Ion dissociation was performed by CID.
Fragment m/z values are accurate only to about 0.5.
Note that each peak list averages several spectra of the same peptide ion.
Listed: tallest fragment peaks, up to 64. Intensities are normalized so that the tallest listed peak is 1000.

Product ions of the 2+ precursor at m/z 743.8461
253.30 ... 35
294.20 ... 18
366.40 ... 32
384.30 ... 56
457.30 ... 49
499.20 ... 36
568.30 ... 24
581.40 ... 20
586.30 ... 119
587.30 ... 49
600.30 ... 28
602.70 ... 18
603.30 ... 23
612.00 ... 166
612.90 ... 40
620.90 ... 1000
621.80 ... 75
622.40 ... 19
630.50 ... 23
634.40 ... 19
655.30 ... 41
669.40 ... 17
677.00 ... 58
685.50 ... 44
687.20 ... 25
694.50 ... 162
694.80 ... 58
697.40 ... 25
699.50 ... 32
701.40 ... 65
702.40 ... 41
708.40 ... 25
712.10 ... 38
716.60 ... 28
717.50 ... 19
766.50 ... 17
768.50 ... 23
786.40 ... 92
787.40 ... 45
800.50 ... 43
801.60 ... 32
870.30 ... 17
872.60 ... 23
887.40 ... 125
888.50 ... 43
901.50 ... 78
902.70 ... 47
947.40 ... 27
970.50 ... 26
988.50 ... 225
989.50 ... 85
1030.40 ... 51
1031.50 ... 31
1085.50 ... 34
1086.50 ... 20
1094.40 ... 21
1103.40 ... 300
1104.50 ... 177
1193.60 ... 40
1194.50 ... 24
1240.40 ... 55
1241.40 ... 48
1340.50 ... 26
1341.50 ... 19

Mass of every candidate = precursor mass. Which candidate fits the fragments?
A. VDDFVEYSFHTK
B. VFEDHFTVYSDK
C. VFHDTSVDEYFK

It is C, VFHDTSVDEYFK. The matched b and y ions number 2 for A, 7 for B and 20 for C.

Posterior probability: 99%
Identified fragments:
y10++ 620.90
y9 1103.40
y8 988.50
y9 isotope 1104.50
y10-H2O++ 612.00
y11++ 694.50
y7 887.40
y4 586.30
b7 786.40
y8 isotope 989.50
b8 901.50
y5 701.40
b3 384.30
b9 1030.40
y3 457.30
y4 isotope 587.30
b7 isotope 787.40
y6 800.50
y7 isotope 888.50
b10 1193.60
b4 499.20
y9-H2O 1085.50
b3-H2O 366.40
b9 isotope 1031.50
b5 600.30
b11 1340.50
y8-H2O 970.50
b6 687.20
b10 isotope 1194.50
y4-H2O 568.30
b7-H2O 768.50
b11 isotope 1341.50
y2 294.20
b6-H2O 669.40